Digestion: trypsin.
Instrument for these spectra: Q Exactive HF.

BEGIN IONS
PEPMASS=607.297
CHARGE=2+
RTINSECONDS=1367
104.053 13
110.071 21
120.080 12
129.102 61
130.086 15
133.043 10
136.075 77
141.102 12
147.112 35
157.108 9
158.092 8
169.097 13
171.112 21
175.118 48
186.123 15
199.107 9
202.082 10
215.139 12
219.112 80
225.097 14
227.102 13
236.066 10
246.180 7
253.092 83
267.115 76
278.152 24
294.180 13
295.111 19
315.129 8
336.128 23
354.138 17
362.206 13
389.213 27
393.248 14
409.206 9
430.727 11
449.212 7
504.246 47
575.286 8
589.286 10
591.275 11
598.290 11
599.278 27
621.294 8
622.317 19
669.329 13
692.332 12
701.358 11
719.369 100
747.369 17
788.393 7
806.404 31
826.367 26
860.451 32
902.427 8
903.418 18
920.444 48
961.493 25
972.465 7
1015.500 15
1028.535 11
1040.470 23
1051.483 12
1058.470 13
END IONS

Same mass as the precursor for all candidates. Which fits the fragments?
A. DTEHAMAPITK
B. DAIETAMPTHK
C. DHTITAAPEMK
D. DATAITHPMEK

DHTITAAPEMK (C). b and y ions matched to peaks: 1 for A, 1 for B, 10 for C and 2 for D.

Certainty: near certain
Peak labels: immonium M (104.053), immonium H (110.071), y1-H2O (129.102), y1-NH3 (130.086), y1 (147.112), a2 (225.097), b2 (253.092), y2 (278.152), b3-H2O (336.128), b3 (354.138), y8²⁺ (430.727), b4-H2O (449.212), y4 (504.246), y5 (575.286), p-H2O²⁺ (598.290), b6-H2O (621.294), b7-H2O (692.332), y7 (747.369), y8 (860.451), y9 (961.493)
Another precursor seems to contribute: YMNSPPNTYK (2+), giving b2 (295.111), y5 (622.317), y6 (719.369), y7 (806.404), y8 (920.444), y9 (1051.483)